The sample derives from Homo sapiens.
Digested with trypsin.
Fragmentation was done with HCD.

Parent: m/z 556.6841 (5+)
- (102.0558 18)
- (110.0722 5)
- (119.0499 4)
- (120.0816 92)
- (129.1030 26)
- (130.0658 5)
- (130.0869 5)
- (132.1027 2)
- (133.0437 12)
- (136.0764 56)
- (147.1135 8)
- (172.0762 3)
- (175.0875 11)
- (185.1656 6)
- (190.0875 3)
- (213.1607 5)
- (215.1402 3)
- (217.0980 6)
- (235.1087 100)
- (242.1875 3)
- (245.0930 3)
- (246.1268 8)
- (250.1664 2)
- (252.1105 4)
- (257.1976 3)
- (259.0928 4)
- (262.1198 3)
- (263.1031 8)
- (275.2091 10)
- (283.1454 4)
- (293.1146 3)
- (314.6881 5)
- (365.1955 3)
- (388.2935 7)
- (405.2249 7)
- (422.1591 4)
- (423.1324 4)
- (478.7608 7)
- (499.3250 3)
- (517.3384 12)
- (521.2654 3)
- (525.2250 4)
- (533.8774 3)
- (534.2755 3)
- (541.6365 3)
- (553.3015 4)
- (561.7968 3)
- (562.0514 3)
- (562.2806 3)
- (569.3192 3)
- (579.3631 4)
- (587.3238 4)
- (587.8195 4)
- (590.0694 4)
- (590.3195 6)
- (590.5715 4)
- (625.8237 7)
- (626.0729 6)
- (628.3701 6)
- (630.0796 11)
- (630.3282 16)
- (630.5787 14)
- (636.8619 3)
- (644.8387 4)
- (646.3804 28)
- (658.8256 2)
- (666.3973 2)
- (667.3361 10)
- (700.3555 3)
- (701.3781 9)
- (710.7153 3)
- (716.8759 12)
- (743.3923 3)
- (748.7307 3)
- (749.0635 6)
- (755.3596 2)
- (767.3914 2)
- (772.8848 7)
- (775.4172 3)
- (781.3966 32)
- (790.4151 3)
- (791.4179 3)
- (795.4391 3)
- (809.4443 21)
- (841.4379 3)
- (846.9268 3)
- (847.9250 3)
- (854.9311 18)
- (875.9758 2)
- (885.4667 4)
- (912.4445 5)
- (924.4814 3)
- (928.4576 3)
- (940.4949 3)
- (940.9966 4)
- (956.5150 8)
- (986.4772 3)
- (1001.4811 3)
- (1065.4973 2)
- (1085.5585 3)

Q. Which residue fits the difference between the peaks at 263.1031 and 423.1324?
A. The residue matching the gap of 160.0293 is cysteine (C) with carbamidomethylation, residue mass 160.0306.

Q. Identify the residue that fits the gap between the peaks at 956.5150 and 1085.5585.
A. Gap of 129.0435 observed, consistent with residue mass 129.0426 for glutamate (E).

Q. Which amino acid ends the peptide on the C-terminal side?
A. Lysine (K).

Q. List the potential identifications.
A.
#1 DFC(+57.02)LNHLEEARPLVEFYEEIKK [99%]

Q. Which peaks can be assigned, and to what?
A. a2 at 235.1087; F immonium at 120.0816; Y immonium at 136.0764; y5 at 646.3804; y1-H2O at 129.1030; y6 at 809.4443; E immonium at 102.0558; y4 at 517.3384; C(cam) immonium at 133.0437; y2 at 275.2091; b2 at 263.1031; y7 at 956.5150; y1 at 147.1135; y3 at 388.2935; y6++ at 405.2249; y7++ at 478.7608; y18+++ 13C at 749.0635; y5-H2O at 628.3701; internal LV-CO at 185.1656; H immonium at 110.0722; b15++ at 912.4445; y5-H2O++ at 314.6881; internal LV at 213.1607; y1-NH3 at 130.0869; y15++ 13C at 940.9966; b3 at 423.1324; internal YEE at 422.1591; internal C(+57.02)LNH at 525.2250; internal EE at 259.0928; internal NH at 252.1105; y4-H2O at 499.3250; internal YE at 293.1146; b2-H2O at 245.0930; y18+++ at 748.7307; y8-H2O++ at 534.2755; y17+++ at 710.7153; internal LNH at 365.1955; y15++ at 940.4949; b14++ at 847.9250; y8 at 1085.5585; internal IK at 242.1875; y2-H2O at 257.1976; y4-H2O++ at 250.1664; y14++ at 875.9758